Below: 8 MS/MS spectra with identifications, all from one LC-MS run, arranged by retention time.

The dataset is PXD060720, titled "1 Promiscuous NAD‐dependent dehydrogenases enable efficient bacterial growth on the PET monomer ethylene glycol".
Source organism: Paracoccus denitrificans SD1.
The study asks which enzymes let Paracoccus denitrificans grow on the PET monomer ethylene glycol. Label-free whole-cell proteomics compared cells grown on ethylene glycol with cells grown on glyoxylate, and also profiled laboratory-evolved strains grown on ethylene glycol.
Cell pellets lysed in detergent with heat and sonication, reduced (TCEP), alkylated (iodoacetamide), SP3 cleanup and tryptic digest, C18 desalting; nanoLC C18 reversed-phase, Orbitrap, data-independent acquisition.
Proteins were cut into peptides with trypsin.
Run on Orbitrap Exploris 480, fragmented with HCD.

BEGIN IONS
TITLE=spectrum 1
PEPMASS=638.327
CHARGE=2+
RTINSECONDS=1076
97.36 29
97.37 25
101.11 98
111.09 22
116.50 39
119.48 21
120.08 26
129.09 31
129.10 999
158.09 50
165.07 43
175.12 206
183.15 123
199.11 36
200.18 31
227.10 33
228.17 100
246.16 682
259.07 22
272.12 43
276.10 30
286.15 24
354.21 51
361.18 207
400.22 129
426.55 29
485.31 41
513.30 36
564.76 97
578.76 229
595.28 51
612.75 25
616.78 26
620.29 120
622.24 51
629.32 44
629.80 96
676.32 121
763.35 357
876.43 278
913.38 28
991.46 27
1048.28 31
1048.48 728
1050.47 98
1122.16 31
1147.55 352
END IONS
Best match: KVGDLSGGMQQR
Estimated probability: 0.99
Other possibilities: none close
Molecular formula: C51H90N18O18S
Stretches of unproven order: G7-Q11
What each peak is: 1048.48 is y10; 763.35 is y7; 1147.55 is y11; 876.43 is y8; 175.12 is y1; 400.22 is b4; 676.32 is y6; 228.17 is b2; 101.11 is a1; 158.09 is y1-NH3; 629.32 is precursor-H2O^2; 272.12 is internal VGD; 485.31 is a5; 513.30 is b5; 200.18 is a2; 991.46 is y9; 286.15 is y2-NH3

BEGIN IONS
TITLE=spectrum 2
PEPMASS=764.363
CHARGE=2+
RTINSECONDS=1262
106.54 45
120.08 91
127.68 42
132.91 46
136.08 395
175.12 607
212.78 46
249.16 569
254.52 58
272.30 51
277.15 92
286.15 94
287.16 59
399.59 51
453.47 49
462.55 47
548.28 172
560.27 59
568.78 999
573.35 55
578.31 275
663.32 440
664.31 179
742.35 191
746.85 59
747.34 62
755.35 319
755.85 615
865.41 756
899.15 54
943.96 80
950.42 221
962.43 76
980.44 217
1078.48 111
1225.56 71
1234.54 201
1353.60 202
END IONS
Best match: YIDRDGTEQFQR
Estimated probability: 0.99
Other possibilities: none close
Molecular formula: C65H98N20O23
Stretches of unproven order: Y1-I2, G6-E8
What each peak is: 568.78 is y9^2; 865.41 is y7; 755.85 is precursor-NH3^2; 175.12 is y1; 249.16 is a2; 663.32 is b5; 136.08 is imm. Y; 755.35 is precursor-H2O^2; 578.31 is y4; 950.42 is b8; 980.44 is y8; 1353.60 is b11; 1234.54 is y10-NH3; 548.28 is b4; 1078.48 is b9; 286.15 is y2-NH3; 277.15 is b2; 120.08 is imm. F; 962.43 is y8-H2O; 1225.56 is b10; 560.27 is y9-NH3^2

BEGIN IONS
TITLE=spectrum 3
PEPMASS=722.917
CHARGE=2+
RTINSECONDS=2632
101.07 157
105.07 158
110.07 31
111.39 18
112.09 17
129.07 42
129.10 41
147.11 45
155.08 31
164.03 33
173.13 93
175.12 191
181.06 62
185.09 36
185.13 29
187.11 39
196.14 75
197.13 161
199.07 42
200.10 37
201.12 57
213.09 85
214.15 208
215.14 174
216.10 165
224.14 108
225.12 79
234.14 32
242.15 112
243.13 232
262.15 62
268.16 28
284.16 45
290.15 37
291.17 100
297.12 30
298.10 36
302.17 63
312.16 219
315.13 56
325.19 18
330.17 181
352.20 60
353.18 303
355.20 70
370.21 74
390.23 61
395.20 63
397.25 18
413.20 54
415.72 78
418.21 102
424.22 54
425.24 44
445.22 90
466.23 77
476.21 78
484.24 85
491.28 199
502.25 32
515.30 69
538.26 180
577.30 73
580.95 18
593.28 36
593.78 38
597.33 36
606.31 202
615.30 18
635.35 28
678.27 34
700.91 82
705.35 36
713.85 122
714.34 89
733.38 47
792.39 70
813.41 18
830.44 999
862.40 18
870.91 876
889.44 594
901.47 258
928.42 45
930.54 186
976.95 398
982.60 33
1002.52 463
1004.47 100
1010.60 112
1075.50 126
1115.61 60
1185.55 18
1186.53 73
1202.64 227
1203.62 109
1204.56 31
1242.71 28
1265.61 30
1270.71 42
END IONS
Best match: VTGTRPVVSLPYR
Estimated probability: 0.90
Other possibilities: none close
Molecular formula: C65H109N19O18
Stretches of unproven order: V1-T2, G3-R5, P6-V8, S9-L10, P11-Y12
What each peak is: 175.12 is y1; 930.54 is y8; 1010.60 is b10; 418.21 is y3-NH3; 173.13 is a2; 515.30 is b5; 201.12 is b2; 1270.71 is b12; 982.60 is a10; 635.35 is y5; 112.09 is imm. R-NH3
Apparently also in the isolation window: IESITAPGVSVESR (2+), giving 243.13 is b2; 262.15 is y2; 330.17 is b3; 733.38 is y7; 830.44 is y8; 901.47 is y9; 1002.52 is y10; 1115.61 is y11; 1202.64 is y12

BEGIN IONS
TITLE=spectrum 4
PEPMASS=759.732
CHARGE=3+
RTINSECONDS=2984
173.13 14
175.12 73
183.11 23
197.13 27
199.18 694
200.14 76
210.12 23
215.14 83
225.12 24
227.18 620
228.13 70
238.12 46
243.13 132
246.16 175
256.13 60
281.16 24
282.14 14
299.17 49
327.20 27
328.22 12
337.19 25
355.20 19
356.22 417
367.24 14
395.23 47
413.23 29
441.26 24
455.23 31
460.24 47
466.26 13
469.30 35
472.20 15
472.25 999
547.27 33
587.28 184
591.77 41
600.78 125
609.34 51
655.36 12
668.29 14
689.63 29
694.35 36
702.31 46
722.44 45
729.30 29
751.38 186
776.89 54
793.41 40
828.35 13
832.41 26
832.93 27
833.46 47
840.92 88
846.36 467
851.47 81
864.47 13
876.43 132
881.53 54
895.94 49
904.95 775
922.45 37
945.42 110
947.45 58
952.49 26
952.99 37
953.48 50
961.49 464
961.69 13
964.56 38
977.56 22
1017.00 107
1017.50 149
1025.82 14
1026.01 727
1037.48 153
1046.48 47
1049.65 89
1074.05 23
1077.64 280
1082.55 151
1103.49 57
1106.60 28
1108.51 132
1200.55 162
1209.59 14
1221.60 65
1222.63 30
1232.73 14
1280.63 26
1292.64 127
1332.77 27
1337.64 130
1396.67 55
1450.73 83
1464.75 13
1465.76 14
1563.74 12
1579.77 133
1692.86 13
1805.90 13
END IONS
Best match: ILELGAQRPVPGTVSGDDPEAR
Estimated probability: 0.99
Other possibilities: none close
Molecular formula: C97H161N29O34
Stretches of unproven order: P9-V10, S15-G16, P19-E20
What each peak is: 472.25 is y4; 904.95 is y18^2; 1026.01 is y20^2; 199.18 is a2; 227.18 is b2; 846.36 is y8; 961.49 is y19^2; 356.22 is b3; 1077.64 is b10; 587.28 is y5; 246.16 is y2; 1200.55 is y12; 1082.55 is y21^2; 1017.50 is y20-NH3^2; 876.43 is y17^2; 243.13 is internal LE; 600.78 is y12^2; 945.42 is y9; 1017.00 is y20-H2O^2; 1049.65 is a10; 840.92 is y16^2; 215.14 is internal LE-CO; 175.12 is y1; 256.13 is internal PGT; 1103.49 is y11; 1396.67 is y14; 881.53 is b8; 776.89 is y15^2; 895.94 is y18-H2O^2; 1046.48 is y10; 702.31 is y6; 238.12 is internal PGT-H2O; 591.77 is y12-H2O^2; 469.30 is b4; 455.23 is y4-NH3; 1332.77 is b13; 197.13 is internal PV; 832.41 is y16-NH3^2; 441.26 is b8^2; 225.12 is internal LE-H2O; 355.20 is internal VPGT; 828.35 is y8-H2O; 328.22 is a3

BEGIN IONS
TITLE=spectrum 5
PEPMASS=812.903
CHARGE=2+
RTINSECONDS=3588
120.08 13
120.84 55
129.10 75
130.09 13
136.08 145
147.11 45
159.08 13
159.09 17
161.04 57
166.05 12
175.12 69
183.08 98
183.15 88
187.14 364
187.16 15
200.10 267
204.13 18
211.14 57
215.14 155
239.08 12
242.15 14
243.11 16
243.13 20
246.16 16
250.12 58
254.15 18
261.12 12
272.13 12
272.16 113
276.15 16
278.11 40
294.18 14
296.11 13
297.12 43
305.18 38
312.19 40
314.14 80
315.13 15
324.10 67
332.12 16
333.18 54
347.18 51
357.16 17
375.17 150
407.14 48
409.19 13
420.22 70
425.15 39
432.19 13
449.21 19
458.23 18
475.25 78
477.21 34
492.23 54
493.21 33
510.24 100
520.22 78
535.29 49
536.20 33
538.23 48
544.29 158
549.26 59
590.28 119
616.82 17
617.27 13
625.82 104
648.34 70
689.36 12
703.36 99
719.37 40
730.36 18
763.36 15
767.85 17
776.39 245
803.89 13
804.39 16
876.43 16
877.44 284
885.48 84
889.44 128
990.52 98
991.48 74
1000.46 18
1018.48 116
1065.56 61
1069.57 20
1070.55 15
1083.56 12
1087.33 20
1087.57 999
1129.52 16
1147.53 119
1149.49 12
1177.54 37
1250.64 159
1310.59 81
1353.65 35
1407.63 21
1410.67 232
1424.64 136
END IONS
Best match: TLGCYPLTGAVESSAR
Estimated probability: 0.90
Other possibilities: none close
What each peak is: 1087.57 is y11; 187.14 is a2; 877.44 is y9; 776.39 is y8; 1410.67 is y14; 1250.64 is y12; 544.29 is y11^2; 215.14 is b2; 375.17 is b4; 136.08 is imm. Y; 272.16 is b3; 625.82 is y12^2; 510.24 is a5; 990.52 is y10; 183.15 is internal PL-CO; 475.25 is internal YPLT; 520.22 is b5-H2O; 648.34 is y6; 420.22 is y4; 175.12 is y1; 324.10 is internal GCY; 549.26 is y5; 161.04 is internal GC; 211.14 is internal PL; 347.18 is a4; 535.29 is y11-H2O^2; 538.23 is b5; 719.37 is y7; 312.19 is internal PLT; 1353.65 is y13; 1069.57 is y11-H2O; 254.15 is b3-H2O; 730.36 is b7-H2O; 616.82 is y12-H2O^2; 357.16 is b4-H2O; 246.16 is y2; 804.39 is precursor-NH3^2; 1070.55 is y11-NH3; 294.18 is internal PLT-H2O; 159.08 is internal TG; 617.27 is b6-H2O; 261.12 is internal YP

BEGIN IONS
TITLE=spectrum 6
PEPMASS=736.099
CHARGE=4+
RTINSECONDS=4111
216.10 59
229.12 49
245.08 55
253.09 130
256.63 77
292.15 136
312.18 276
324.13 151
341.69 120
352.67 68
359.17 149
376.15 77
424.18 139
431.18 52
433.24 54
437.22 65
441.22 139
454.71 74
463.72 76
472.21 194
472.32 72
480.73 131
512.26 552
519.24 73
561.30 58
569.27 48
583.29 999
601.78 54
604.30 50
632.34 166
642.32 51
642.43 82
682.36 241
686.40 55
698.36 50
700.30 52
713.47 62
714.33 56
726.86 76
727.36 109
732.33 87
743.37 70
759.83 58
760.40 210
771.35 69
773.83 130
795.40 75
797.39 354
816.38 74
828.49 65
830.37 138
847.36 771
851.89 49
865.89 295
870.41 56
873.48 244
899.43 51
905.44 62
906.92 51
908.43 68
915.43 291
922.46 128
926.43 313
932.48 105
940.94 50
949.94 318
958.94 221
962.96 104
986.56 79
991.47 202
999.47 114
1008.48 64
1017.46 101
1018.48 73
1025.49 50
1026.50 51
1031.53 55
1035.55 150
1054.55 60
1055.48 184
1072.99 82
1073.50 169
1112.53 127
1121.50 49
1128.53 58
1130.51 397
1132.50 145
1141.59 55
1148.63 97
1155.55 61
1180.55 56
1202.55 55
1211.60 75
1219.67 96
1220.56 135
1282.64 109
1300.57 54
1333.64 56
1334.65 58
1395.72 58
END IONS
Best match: GREEPYDLGDGYGHLAVSVEDVAAEHR
Estimated probability: 0.99
Other possibilities: none close
Molecular formula: C126H189N37O45
Stretches of unproven order: G1-E4, G11-Y12, G13-H14, H26-R27
What each peak is: 583.29 is y5; 847.36 is b7; 512.26 is y4; 1130.51 is b21^2; 797.39 is y7; 949.94 is b18-H2O^2; 926.43 is y8; 865.89 is b16^2; 915.43 is b17^2; 312.18 is y2; 682.36 is y6; 958.94 is b18^2; 991.47 is y19^2; 472.21 is b4; 1073.50 is b20^2+i; 1132.50 is b10; 424.18 is b7^2; 441.22 is y3; 830.37 is b15^2; 292.15 is y5^2; 480.73 is b8^2; 773.83 is b14^2; 1112.53 is y10; 341.69 is y6^2; 1282.64 is y12; 962.96 is y18^2; 1017.46 is b9; 732.33 is b6; 1072.99 is b20^2; 256.63 is y4^2; 376.15 is internal PYD; 463.72 is y8^2; 795.40 is y15^2; 1211.60 is y11; 454.71 is y8-H2O^2; 908.43 is y8-H2O; 1008.48 is b19^2; 905.44 is y17^2; 1395.72 is y13; 714.33 is b6-H2O; 245.08 is internal ED; 431.18 is internal SVED; 642.32 is y18^3; 906.92 is b17-NH3^2; 1026.50 is y9+i; 1025.49 is y9; 698.36 is y13^2; 1121.50 is b21-H2O^2; 229.12 is internal DL; 569.27 is b5
Apparently also in the isolation window: HPLATTDYSSFLLQAQASGAK (3+), giving 433.24 is y5; 561.30 is y6; 632.34 is y7; 760.40 is y8; 873.48 is y9; 899.43 is b8; 986.56 is y10; 1220.56 is b11; 1333.64 is b12

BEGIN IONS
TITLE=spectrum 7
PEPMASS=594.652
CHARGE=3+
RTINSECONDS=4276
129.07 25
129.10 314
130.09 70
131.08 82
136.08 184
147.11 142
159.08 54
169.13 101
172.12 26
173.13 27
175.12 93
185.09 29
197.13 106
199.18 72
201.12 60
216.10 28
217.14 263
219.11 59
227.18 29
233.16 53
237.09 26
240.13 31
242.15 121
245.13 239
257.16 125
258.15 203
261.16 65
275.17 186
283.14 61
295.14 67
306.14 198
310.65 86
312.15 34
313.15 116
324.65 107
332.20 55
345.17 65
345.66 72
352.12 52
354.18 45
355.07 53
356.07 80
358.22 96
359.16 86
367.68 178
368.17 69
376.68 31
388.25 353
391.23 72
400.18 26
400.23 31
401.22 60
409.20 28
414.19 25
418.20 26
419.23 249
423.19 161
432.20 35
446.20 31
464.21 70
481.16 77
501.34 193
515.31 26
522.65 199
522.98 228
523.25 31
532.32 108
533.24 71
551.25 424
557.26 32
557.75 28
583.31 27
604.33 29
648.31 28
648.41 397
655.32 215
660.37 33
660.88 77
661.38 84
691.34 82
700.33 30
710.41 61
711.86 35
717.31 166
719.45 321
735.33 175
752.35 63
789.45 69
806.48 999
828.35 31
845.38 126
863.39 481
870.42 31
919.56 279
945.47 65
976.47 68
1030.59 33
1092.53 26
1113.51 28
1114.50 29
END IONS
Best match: GDKYSPSQISAFILQK
Estimated probability: 0.99
Other possibilities: none close
Molecular formula: C81H128N20O25
Stretches of unproven order: G1-Y4
What each peak is: 806.48 is y7; 863.39 is b8; 551.25 is b5; 648.41 is y5; 388.25 is y3; 719.45 is y6; 129.10 is y1-H2O; 919.56 is y8; 419.23 is internal ISAF; 258.15 is y2-NH3; 306.14 is internal SAF; 501.34 is y4; 275.17 is y2; 136.08 is imm. Y; 735.33 is b7; 717.31 is b7-H2O; 423.19 is b8-H2O^2; 147.11 is y1; 845.38 is b8-H2O; 257.16 is y2-H2O; 242.15 is internal QI; 313.15 is internal PSQ; 324.65 is b6^2; 359.16 is b7-H2O^2; 131.08 is internal SA-CO; 199.18 is internal IL-CO; 533.24 is b5-H2O; 130.09 is y1-NH3; 464.21 is b4; 789.45 is y7-NH3; 368.17 is b7^2; 976.47 is b9; 295.14 is internal PSQ-H2O; 261.16 is internal FI; 283.14 is b3-H2O; 201.12 is internal IS; 219.11 is internal AF; 332.20 is internal AFI; 159.08 is internal SA; 233.16 is internal FI-CO; 432.20 is b8^2; 1030.59 is y9-NH3; 523.25 is b10-H2O^2; 446.20 is b4-H2O; 185.09 is internal SP; 227.18 is internal IL; 648.31 is b6; 216.10 is internal SQ; 173.13 is internal IS-CO; 400.18 is internal SPSQ; 515.31 is y9-H2O^2

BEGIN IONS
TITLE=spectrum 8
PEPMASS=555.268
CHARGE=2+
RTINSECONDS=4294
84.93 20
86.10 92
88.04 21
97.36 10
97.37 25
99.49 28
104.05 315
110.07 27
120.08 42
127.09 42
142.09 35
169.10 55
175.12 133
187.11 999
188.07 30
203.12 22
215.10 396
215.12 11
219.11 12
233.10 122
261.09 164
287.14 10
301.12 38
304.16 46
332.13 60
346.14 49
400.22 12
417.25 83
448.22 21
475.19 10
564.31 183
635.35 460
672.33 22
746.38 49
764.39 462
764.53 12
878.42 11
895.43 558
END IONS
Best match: DVMEAFLER
Estimated probability: 0.99
Other possibilities: none close
Molecular formula: C48H76N12O16S
Stretches of unproven order: D1-V2
What each peak is: 187.11 is a2; 895.43 is y7; 764.39 is y6; 635.35 is y5; 215.10 is b2; 104.05 is imm. M; 564.31 is y4; 261.09 is internal ME; 175.12 is y1; 233.10 is internal ME-CO; 86.10 is imm. L/I; 417.25 is y3; 332.13 is internal MEA; 346.14 is b3; 746.38 is y6-H2O; 304.16 is y2; 120.08 is imm. F; 88.04 is a1; 448.22 is y7^2; 400.22 is y3-NH3; 219.11 is internal AF; 475.19 is b4; 287.14 is y2-NH3